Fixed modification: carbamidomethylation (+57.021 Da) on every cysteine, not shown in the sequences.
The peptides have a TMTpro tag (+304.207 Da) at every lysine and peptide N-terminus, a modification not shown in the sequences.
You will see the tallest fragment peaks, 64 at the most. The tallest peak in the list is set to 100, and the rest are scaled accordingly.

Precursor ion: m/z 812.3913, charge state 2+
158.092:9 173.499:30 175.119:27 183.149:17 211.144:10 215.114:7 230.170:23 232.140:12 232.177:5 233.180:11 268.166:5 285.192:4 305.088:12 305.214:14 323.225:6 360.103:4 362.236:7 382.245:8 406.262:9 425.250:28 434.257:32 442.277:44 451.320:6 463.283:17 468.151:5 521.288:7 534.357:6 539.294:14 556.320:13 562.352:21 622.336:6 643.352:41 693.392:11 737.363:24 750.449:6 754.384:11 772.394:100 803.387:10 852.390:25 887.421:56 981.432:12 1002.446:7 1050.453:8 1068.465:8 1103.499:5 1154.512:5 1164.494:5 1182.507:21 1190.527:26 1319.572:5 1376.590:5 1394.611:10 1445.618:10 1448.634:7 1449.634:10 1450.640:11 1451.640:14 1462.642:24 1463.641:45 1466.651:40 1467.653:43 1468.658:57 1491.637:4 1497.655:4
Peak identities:
  175.119 y(1)
  232.140 y(2)
  442.277 y(4)
  556.320 y(5)
  643.352 y(6)
  772.394 y(7)
  887.421 y(8)
  1002.446 y(9)
  1103.499 y(10)
  1190.527 y(11)
  434.257 b(1)
  521.288 b(2)
  622.336 b(3)
  737.363 b(4)
  852.390 b(5)
  981.432 b(6)
  1068.465 b(7)
  1182.507 b(8)
  158.092 y(1)-NH3
  215.114 y(2)-NH3
  425.250 y(4)-NH3
  539.294 y(5)-NH3
  754.384 y(7)-H2O
  1050.453 b(7)-H2O
  1164.494 b(8)-H2O
  406.262 a(1)
  1154.512 a(8)
  803.387 prec-H2O^2
  183.149 int(PL-CO)
  211.144 int(PL)
  268.166 int(PLG)
  360.103 int(DDE)
  305.214 cleaved tag
Ranking: {"ESTDDESNPLGR": "99%"}
Mods: only the fixed ones; Mass error: -1.7 ppm; Bond coverage: 10 of 11; Source protein: E3 ubiquitin-protein ligase TRIP12 (Trip12, F1LP64); Taxon: Rattus norvegicus; Neutral mass: 1622.768 Da

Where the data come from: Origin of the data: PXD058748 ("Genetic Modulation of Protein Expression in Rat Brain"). The analysed material came from Rattus norvegicus. Experimental condition: material: whole brain. Cleavage enzyme: trypsin. Spectra were acquired by HCD fragmentation; the instrument was Orbitrap Fusion.